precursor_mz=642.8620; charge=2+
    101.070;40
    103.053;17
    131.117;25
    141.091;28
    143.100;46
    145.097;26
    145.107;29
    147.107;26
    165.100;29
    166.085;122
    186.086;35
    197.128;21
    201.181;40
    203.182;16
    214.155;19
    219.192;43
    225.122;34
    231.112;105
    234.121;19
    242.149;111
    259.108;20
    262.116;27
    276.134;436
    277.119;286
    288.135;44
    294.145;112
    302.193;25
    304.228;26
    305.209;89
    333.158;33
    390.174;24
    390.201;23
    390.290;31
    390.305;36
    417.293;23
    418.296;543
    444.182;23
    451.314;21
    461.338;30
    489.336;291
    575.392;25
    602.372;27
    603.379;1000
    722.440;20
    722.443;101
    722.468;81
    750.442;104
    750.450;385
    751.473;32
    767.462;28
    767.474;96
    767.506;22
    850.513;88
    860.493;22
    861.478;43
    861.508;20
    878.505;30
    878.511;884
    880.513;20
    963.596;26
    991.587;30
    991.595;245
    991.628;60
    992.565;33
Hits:
* (+304.21)-LANFQIQF (99%)
Modifications: an iTRAQ 8-plex tag on the N-terminus; Formula: C54[13C]7H93N14[15N]O15; Calculated monoisotopic mass: 1283.7181 Da; Mass error: -6.7 ppm; Cleavages seen: 7 of 7; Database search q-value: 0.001; Taxon: Arachis hypogaea; Cleavage: one end was not made by the enzyme; Stretches of unproven order: none
Peak annotations: y1 +F = 166.085 | y2 +Q = 294.145 | b1 +(+304.21)-L = 418.296 | b2 +A = 489.336 | b3 +N = 603.379 | b4 +F = 750.442 | b5 +Q = 878.505 | b6 +I = 991.587 | y2-H2O = 276.134 | y2-NH3 = 277.119 | y3-NH3 = 390.201 | b5-H2O = 860.493 | b5-NH3 = 861.478 | a1 = 390.305 | a2 = 461.338 | a3 = 575.392 | a5 = 850.513 | a6 = 963.596 | internal AN = 186.086 | internal QI-CO = 214.155 | internal NF-CO = 234.121 | internal QI = 242.149 | internal NF = 262.116 | internal ANF = 333.158 | immonium Q = 101.070

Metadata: Sample: Arachis hypogaea. Sample conditions: run type: fraction series; material: shell; extract: high-pH reversed-phase peptide fraction; itraq channels: mixed treatment conditions. enzyme=trypsin. Measured on TripleTOF 5600.